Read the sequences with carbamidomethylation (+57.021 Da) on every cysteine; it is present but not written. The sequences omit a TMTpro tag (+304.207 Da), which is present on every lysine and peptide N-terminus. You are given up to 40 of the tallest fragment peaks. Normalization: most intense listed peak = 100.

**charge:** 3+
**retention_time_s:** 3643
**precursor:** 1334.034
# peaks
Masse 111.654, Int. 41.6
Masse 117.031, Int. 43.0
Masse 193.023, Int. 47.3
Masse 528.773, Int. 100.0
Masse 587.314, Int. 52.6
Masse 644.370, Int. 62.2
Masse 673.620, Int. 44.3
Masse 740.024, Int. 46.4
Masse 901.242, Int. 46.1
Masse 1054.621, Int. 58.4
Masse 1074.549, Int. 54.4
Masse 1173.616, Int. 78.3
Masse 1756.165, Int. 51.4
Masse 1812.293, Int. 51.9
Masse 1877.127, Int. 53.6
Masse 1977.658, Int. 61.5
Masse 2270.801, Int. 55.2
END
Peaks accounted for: y12 1054.621, b7 1074.549, b8 1173.616
Candidates, best first:
1. GLDYYTGVIYEAVLLQMPTQAGEEPLGVGSIAAGGR, 60%
Observed mass: 3999.080 Da

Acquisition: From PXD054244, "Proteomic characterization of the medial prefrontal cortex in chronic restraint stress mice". Biological source: Mus musculus. Experimental condition: material: medial prefrontal cortex. Peptides were produced with trypsin as the protease. Data were collected on Orbitrap Fusion Lumos.